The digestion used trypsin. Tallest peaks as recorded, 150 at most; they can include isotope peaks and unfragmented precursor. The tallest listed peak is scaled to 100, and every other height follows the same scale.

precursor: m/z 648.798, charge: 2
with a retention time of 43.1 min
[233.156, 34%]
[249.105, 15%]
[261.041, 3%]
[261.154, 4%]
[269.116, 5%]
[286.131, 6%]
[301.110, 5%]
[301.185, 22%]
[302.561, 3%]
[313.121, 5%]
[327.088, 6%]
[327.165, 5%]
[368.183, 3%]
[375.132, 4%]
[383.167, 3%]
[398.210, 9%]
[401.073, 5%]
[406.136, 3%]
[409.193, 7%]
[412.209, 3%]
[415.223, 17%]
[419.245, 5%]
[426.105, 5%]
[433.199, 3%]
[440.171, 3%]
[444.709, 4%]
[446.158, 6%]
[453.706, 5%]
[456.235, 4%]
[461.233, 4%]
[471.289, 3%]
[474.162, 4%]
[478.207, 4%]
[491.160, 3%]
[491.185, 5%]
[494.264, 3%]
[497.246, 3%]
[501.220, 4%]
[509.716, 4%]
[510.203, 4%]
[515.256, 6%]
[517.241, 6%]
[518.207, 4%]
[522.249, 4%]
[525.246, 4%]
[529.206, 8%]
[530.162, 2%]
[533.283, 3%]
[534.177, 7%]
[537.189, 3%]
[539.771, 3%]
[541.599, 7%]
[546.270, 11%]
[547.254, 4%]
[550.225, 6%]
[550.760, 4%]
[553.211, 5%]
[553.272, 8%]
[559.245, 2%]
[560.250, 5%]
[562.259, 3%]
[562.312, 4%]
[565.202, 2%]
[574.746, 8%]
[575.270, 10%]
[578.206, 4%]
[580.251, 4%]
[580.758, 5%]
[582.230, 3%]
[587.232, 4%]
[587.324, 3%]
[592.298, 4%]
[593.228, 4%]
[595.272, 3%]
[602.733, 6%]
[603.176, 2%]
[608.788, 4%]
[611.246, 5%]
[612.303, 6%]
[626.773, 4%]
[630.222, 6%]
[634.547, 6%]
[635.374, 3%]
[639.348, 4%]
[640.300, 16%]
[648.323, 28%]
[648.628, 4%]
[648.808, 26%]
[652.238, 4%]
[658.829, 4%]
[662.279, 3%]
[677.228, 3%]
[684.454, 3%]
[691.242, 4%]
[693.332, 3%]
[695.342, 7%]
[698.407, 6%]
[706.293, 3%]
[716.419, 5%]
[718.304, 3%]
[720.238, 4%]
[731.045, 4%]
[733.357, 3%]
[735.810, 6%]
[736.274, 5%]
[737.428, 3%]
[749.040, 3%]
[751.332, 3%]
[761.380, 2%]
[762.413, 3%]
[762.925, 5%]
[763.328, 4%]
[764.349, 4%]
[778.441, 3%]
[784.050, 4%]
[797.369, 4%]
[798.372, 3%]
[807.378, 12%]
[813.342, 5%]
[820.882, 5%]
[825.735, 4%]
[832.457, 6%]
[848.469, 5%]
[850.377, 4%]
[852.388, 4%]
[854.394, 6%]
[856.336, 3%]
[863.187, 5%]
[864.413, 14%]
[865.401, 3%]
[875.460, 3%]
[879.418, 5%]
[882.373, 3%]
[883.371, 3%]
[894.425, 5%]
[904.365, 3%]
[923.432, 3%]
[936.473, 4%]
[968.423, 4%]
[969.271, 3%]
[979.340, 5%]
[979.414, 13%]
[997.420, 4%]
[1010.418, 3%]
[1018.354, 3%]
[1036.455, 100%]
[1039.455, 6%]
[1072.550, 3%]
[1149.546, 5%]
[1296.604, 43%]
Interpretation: FIGDGNFMNPGK
Certainty: near certain
Competing matches: none
Monoisotopic mass: 1295.5969 Da | Share of listed intensity explained: 34% | Backbone bonds with an ion: 9 of 11 | Measured neutral mass: 1295.581 Da | Stretches of unproven order: P10-K12
Fragment matches: b_2+ at 261.154, y_3+ at 301.185, y_4-NH3+ at 398.210, y_4+ at 415.223, b_4+ at 433.199, y_10-H2O++ at 509.716, y_5+ at 546.270, y_11++ at 575.270, prec-NH3++ at 640.300, prec++ at 648.808, y_6+ at 693.332, b_7+ at 751.332, y_7+ at 807.378, y_8+ at 864.413, b_8+ at 882.373, b_8+ isotope at 883.371, y_9+ at 979.414, y_10+ at 1036.455, y_11+ at 1149.546, prec+ at 1296.604